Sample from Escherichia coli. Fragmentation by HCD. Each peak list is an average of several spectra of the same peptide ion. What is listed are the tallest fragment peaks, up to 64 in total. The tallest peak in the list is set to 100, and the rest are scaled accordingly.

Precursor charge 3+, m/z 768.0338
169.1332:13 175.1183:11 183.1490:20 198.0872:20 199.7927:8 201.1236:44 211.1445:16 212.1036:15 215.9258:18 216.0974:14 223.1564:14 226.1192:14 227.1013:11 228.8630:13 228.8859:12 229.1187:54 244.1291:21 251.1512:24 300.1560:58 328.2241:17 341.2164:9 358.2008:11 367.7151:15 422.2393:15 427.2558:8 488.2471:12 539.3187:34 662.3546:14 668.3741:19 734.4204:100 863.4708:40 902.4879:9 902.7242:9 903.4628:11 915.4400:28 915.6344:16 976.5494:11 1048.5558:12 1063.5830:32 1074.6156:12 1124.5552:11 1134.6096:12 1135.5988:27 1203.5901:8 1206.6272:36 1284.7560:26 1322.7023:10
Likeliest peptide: DLAV[+31.9898]SSGSAC[+57.0215]TSASLEPSYVLR
Estimated probability: 0.90
Modifications: dioxidation on V4 and carbamidomethylation on C10
Elemental formula: C95H156N26O38S
Monoisotopic mass: 2301.0795 Da
Protein: Cysteine desulfurase IscS (iscS, P0A6B7)
Species: Escherichia coli
Residues the ladder does not order: D1-L2, V4-C10, T11-S12, P17-L21
Explained peaks: y1 175.1183 | GSA-H2O internal 198.0872 | a2 201.1236 | GSA internal 216.0974 | EP internal 227.1013 | b2 229.1187 | b3 300.1560 | y6²⁺ 367.7151 | y6 734.4204 | y7 863.4708 | y8 976.5494 | y9 1063.5830 | y10 1134.6096 | y12 1322.7023